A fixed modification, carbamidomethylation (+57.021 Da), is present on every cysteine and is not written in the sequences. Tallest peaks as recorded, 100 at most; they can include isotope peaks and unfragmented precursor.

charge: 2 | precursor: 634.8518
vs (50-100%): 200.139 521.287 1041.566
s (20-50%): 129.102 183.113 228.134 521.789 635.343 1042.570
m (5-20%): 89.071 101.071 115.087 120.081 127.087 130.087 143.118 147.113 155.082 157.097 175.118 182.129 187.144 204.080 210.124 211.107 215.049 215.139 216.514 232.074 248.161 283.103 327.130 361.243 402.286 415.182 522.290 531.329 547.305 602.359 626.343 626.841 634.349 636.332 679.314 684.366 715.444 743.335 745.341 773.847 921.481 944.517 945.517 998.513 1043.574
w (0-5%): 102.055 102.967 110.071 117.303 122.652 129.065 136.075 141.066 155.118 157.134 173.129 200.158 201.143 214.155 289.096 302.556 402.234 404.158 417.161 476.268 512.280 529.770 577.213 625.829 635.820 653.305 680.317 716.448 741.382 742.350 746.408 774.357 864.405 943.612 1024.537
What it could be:
1. QVPGGDLAEVKR - firm
Modified residues: none
Molecular formula: C54H93N17O18
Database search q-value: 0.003
Protein: Tubulin alpha chain (CAUS1442_LOCUS9479, A0A6T6GA52)
Position in protein: 282-293
Order not fixed by the main ion series: Q1-V2, G4-D6, V10-K11
Assigned peaks: y10++ at 521.287 | y10 at 1041.566 | a2 at 200.139 | y10++ isotope at 521.789 | y10 isotope at 1042.570 | b2 at 228.134 | a1 at 101.071 | y10 2nd isotope at 1043.574 | y1 at 175.118 | y10++ 2nd isotope at 522.290 | b2-H2O at 210.124 | PGGD internal at 327.130 | PG-CO internal at 127.087 | y9 at 944.517 | PG internal at 155.082 | precursor-NH3++ at 626.343 | y6 at 715.444 | y9 isotope at 945.517 | precursor-NH3++ isotope at 626.841 | y5 at 602.359 | y3 at 402.286 | b2-NH3 at 211.107 | y4 at 531.329 | a2 isotope at 201.143 | Imm-E at 102.055 | y10-NH3 at 1024.537 | y6 isotope at 716.448 | y10-H2O++ at 512.280

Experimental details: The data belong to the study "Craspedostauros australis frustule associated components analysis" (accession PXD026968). Organism of origin: Craspedostauros australis. Urea/DTT frustule extract or anion-exchange purified FACs run on 6% SDS-PAGE, bands or gel pieces excised, in-gel trypsin digest; nanoLC C18 (30 or 90 min gradient) on Q Exactive HF, DDA. The sample: material: frustule (cell wall) extract. The protease used was trypsin. Spectra from Q Exactive HF.